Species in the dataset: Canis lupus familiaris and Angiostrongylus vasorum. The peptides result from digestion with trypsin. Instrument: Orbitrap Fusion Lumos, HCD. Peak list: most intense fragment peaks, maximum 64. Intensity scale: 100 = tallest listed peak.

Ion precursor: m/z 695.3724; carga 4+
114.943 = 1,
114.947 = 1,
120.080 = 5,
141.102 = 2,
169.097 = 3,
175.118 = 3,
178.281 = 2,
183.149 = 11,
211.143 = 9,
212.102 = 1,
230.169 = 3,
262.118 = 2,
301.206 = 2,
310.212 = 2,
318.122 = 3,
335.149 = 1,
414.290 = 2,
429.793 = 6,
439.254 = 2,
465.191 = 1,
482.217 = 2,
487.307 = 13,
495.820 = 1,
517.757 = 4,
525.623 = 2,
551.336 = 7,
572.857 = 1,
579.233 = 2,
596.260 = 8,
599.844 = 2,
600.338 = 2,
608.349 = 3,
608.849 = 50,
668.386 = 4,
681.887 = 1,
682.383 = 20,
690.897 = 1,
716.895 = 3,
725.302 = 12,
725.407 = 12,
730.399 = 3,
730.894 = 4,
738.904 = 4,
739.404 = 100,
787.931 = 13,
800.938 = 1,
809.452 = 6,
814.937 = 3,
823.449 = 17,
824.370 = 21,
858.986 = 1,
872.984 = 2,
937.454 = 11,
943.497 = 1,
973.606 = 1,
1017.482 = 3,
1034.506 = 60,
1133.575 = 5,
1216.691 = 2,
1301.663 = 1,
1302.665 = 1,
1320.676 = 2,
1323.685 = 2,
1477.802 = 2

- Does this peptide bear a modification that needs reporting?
  Yes. Present: a TMT 6/10/11-plex tag on the N-terminus, a TMT 6/10/11-plex tag on K4 and carbamidomethylation on C19.

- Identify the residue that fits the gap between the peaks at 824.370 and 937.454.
  It works out to 113.084, which fits leucine or isoleucine (L/I) (residue mass 113.084).

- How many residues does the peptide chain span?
  20 residues in total.

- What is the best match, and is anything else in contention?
  * (tmt)-ALSK(tmt)DQDFNPAVPLVENFC(cam)R, probability 0.99

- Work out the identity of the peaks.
  739.404	b9(2+)
1034.506	y8
608.849	b7(2+)
824.370	y6
682.383	b8(2+)
823.449	b11(2+)
487.307	b5(2+)
787.931	b10(2+)
725.302	y5
937.454	y7
183.149	int(PL-CO)
211.143	int(PL)
596.260	y4
551.336	b6(2+)
429.793	b4(2+)
1133.575	y9
120.080	immonium F
730.894	b9-NH3(2+)
517.757	y8(2+)
169.097	int(PA)
1017.482	y8-NH3
814.937	b11-NH3(2+)
730.399	b9-H2O(2+)
230.169	cleaved tag
318.122	y2-NH3
175.118	y1
301.206	b1
310.212	int(VPL)
414.290	b2
600.338	b7-NH3(2+)
262.118	int(FN)
1216.691	b7
872.984	b12(2+)
439.254	int(PLVE)
579.233	y4-NH3
482.217	y3
1477.802	b9
599.844	b7-H2O(2+)
141.102	int(PA-CO)
335.149	y2
973.606	b5
465.191	y3-NH3
212.102	int(NP)
1302.665	y11 iso1
1301.663	y11

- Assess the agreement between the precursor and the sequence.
  The error is +1.0 ppm relative to the theoretical m/z of 695.3717.